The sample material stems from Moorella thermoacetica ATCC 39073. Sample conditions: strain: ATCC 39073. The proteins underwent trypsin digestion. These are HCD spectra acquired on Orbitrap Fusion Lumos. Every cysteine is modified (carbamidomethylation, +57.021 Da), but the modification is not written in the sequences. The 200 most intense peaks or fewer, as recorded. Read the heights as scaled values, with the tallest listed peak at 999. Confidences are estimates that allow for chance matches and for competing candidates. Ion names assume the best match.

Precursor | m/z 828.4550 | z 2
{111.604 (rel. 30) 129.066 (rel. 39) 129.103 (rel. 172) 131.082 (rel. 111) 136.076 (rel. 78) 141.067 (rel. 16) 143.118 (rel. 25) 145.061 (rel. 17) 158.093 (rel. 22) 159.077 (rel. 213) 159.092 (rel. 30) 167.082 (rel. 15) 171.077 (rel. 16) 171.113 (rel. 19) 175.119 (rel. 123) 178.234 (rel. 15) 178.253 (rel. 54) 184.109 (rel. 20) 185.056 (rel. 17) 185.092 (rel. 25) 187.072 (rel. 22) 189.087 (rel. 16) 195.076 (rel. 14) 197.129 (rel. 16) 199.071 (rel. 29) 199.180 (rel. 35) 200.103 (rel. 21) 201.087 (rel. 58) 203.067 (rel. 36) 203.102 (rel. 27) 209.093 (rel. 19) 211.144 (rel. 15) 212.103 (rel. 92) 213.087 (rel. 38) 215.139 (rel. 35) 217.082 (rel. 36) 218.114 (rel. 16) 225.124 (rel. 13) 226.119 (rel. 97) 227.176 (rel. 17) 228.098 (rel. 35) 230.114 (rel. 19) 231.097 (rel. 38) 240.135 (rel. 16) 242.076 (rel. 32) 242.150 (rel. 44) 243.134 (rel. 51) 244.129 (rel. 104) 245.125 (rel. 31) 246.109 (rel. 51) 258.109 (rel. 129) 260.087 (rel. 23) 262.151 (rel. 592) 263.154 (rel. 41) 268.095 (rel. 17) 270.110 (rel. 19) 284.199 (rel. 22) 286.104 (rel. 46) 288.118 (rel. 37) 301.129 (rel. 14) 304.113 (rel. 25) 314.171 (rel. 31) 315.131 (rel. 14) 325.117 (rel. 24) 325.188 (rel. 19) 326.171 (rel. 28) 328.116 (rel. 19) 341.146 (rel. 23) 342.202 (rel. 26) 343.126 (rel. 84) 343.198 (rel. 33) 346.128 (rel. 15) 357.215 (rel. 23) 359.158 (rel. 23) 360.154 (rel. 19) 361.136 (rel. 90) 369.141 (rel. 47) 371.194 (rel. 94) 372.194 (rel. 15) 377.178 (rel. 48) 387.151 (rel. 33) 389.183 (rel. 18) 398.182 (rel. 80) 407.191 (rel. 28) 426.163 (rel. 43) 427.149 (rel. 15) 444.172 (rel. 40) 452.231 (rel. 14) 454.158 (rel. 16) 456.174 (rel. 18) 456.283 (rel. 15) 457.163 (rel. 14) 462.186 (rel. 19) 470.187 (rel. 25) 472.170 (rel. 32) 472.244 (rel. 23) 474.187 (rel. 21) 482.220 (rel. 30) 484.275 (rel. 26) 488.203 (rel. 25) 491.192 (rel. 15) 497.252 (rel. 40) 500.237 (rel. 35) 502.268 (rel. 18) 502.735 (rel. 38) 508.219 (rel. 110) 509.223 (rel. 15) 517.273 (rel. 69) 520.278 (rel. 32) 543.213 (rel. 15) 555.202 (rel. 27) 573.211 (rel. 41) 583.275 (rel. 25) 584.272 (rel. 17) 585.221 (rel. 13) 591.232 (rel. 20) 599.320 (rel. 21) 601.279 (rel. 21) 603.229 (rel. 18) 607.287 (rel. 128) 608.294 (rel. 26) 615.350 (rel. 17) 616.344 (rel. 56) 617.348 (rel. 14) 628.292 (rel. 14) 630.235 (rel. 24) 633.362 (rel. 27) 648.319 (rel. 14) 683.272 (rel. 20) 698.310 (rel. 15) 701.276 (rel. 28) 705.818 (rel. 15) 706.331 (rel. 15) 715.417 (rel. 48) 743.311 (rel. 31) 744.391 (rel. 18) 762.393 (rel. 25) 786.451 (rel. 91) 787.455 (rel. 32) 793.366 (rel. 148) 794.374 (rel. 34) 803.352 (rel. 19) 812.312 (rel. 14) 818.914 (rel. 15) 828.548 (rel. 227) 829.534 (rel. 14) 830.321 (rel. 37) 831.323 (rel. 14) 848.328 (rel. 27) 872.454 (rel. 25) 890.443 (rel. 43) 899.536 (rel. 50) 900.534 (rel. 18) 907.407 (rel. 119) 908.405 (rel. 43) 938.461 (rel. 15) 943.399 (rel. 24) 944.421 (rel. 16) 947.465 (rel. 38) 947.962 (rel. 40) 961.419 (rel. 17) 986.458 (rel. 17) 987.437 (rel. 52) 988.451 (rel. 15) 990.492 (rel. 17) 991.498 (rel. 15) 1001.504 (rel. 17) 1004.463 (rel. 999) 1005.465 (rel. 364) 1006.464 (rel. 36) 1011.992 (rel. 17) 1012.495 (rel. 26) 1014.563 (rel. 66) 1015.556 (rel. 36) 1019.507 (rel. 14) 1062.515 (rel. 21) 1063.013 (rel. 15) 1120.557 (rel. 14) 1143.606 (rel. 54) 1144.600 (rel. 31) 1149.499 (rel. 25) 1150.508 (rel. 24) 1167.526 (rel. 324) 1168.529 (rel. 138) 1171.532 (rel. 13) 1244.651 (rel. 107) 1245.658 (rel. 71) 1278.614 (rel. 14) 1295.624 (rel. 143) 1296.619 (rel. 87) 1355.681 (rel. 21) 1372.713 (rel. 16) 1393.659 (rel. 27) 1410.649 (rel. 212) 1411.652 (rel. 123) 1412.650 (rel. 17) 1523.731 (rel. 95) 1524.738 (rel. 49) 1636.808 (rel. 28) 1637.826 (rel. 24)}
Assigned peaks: 175.119 is y1, 517.273 is y5, 616.344 is y6, 715.417 is y7, 786.451 is y8, 899.536 is y9, 1014.563 is y10, 1143.606 is y11, 1244.651 is y12, 1372.713 is y13, 171.113 is b2, 284.199 is b3, 158.093 is y1-NH3, 599.320 is y6-NH3, 1355.681 is y13-NH3, 143.118 is a2, 617.348 is y6 iso1, 787.455 is y8 iso1, 900.534 is y9 iso1, 1144.600 is y11 iso1, 1245.658 is y12 iso1
Suggested sequence: GLLQTEDIAVVGAVDR (confidence 90%)
Precursor mass error: +3.9 ppm
Matched intensity: 10%
Bond coverage: 11 of 15
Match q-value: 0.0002
Precursor neutral mass: 1654.895 Da
Residues whose order the peaks leave open: G1-L2, G12-D15